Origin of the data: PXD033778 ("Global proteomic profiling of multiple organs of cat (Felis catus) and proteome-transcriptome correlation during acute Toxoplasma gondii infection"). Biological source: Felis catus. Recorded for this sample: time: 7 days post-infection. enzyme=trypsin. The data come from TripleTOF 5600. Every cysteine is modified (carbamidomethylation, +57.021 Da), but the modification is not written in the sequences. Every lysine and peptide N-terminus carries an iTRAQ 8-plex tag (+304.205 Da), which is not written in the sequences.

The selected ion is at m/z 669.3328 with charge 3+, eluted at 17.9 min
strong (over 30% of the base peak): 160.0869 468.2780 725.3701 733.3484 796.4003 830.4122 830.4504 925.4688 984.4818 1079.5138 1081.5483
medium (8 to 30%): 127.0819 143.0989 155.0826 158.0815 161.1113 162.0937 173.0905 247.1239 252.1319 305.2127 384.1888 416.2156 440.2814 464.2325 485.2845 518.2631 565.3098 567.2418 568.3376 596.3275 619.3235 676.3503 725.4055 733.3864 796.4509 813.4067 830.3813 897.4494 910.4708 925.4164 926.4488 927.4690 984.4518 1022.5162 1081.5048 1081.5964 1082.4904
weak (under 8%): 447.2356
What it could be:
  YQEAEPGPPGGTAGSQR | 99%
Modified residues: only the fixed ones
Formula: C78[13C]7H132N25[15N]O30
Explained intensity: 60%
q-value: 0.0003
Protein: ARVCF delta catenin family member (ARVCF, A0ABI7ZDX4)
Protein's organism: Felis catus
Ion assignments: [(447.24, "y4"), (518.26, "y5"), (619.32, "y6"), (676.35, "y7"), (733.35, "y8"), (830.41, "y9"), (927.47, "y10"), (464.23, "y10^2+"), (984.48, "y11"), (1081.55, "y12"), (468.28, "b1"), (596.33, "b2"), (725.37, "b3"), (796.40, "b4"), (925.47, "b5"), (1022.52, "b6"), (1079.51, "b7"), (440.28, "a1"), (568.34, "a2"), (155.08, "PG internal"), (173.09, "TA internal"), (384.19, "PGGTA internal"), (305.21, "whole tag")]